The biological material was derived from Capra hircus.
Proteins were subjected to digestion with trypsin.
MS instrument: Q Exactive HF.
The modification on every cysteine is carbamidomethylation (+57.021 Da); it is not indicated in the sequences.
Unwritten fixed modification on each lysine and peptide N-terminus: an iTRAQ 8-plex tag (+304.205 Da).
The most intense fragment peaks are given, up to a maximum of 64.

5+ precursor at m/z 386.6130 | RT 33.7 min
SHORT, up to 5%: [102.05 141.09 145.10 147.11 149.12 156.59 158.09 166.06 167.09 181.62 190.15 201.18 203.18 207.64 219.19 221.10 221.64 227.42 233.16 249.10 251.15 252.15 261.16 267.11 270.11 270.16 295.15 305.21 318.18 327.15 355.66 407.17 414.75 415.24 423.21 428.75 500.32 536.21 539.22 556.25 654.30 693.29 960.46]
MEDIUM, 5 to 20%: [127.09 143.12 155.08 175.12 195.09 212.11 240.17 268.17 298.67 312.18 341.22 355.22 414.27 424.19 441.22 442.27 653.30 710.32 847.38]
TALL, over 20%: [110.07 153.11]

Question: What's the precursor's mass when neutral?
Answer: In daltons, 1928.029, from (m/z − 1.00728) × 5.

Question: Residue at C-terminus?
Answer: The residue is arginine (R).

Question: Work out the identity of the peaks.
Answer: {"y1 +R": 175.12, "y2 +H": 312.18, "y2^2+": 156.59, "y3 +E": 441.22, "y4 +D": 556.25, "y5 +P": 653.30, "y5^2+": 327.15, "y6 +G": 710.32, "y6^2+": 355.66, "y7 +H": 847.38, "y7^2+": 424.19, "y8 +I": 960.46, "b1 +H": 442.27, "b1^2+": 221.64, "b2^2+ +P": 270.16, "b3^2+ +G": 298.67, "b4^2+ +I": 355.22, "b5^2+ +F": 428.75, "y1-NH3": 158.09, "y2-NH3": 295.15, "y3-H2O": 423.21, "y3-H2O^2+": 212.11, "y4-NH3": 539.22, "y6-NH3": 693.29, "b2-H2O^2+": 261.16, "a1": 414.27, "int PG-CO": 127.09, "int PG": 155.08, "int HG-CO": 167.09, "int HG": 195.09, "int EH-H2O": 249.10, "int IH": 251.15, "int EH": 267.11, "int PGI": 268.17, "int GPD": 270.11, "int GIF": 318.18, "int HGPD": 407.17, "Imm-E": 102.05, "Imm-H": 110.07}

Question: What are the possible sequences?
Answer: HPGIFLIHGPDEHR (confidence 99%)

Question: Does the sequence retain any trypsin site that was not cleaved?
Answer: It has none.